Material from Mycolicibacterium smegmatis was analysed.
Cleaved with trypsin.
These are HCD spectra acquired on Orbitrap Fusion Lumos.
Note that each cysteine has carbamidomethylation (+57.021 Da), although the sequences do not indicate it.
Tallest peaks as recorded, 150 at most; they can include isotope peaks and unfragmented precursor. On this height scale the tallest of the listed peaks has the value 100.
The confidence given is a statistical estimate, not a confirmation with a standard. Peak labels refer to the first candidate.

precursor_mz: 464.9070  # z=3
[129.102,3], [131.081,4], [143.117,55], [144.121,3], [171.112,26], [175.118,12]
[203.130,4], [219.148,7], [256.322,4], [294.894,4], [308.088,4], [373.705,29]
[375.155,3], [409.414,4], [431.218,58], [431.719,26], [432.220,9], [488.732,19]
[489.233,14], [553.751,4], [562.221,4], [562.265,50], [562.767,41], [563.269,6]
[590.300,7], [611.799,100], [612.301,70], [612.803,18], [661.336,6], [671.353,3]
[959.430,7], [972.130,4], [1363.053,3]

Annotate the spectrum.
a2	143.12
a2 isotope	144.12
b2	171.11
y1	175.12
y6++	373.71
y7++	431.22
y7++ isotope	431.72
y7++ 2nd isotope	432.22
y8++	488.73
y8++ isotope	489.23
y9-NH3++	553.75
y9++	562.27
y9++ isotope	562.77
y9++ 2nd isotope	563.27
y5	590.30
y10++	611.80
y10++ isotope	612.30
y10++ 2nd isotope	612.80
y11++	661.34
y8-NH3	959.43

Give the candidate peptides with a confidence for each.
AVVFDDRWASAR
Probability: 0.99